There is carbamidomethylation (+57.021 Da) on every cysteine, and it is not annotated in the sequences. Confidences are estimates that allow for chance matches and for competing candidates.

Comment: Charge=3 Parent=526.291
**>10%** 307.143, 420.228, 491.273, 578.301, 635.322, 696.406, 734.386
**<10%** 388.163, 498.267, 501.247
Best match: VVVLGGNGFVGSAICK
Reliability: 90%
Lower-ranked matches: -
Modified residues: only the fixed ones; Chemical formula: C70H117N19O20S; Backbone bonds with an ion: 7 of 15; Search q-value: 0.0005; Neutral mass: 1575.851 Da
Peaks accounted for:
307.143: y2
420.228: y3
491.273: y4
578.301: y5
635.322: y6
696.406: b8
734.386: y7

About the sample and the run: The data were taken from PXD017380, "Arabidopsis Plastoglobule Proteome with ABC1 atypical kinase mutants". Taxon: Arabidopsis thaliana. The sample: strain: Col-0; time: 2.5 weeks growth; medium: soil, 16 hour photoperiod. Proteins were digested with trypsin. Measured on Q Exactive.